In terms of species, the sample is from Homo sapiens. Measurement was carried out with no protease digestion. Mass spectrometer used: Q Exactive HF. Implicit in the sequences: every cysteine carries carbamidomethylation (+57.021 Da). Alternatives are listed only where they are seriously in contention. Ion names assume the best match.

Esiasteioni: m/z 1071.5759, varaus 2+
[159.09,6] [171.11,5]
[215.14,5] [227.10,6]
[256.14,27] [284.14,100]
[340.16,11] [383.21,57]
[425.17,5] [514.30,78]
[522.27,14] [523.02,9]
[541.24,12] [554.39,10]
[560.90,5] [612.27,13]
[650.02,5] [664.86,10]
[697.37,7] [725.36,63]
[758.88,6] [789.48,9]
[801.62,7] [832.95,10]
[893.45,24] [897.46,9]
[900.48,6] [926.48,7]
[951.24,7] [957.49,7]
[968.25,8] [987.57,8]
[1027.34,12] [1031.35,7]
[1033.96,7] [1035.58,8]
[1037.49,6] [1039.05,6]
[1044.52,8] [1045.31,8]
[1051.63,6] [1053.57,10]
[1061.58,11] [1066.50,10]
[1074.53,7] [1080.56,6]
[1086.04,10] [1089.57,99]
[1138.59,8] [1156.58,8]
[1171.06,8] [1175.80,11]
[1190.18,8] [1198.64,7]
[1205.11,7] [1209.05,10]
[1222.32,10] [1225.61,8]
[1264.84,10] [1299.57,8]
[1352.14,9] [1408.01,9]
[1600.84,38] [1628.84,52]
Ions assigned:
159.09: imm. W
340.16: int PGAN
383.21: int PWV
514.30: y4+
541.24: b5+
612.27: b6+
725.36: b7+
893.45: b9+
1053.57: y10+
1061.58: a11+
1089.57: b11+
1600.84: a17+
1628.84: b17+
Leading candidate: [Gln->pyro-Glu]-QRSADALPAPVPGANSIPWVL [90%]
Elemental formula: C98H152N26O28
Theoretical neutral mass: 2141.1269 Da
Matched intensity: 48%
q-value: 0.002
Protein: Sal-like protein 4 (SALL4, Q9UJQ4)
Location: 195-215
Protein's organism: Homo sapiens
Residues whose order the peaks leave open: Q1-D5, P8-A9, P10-V11, P12-I17, P18-L21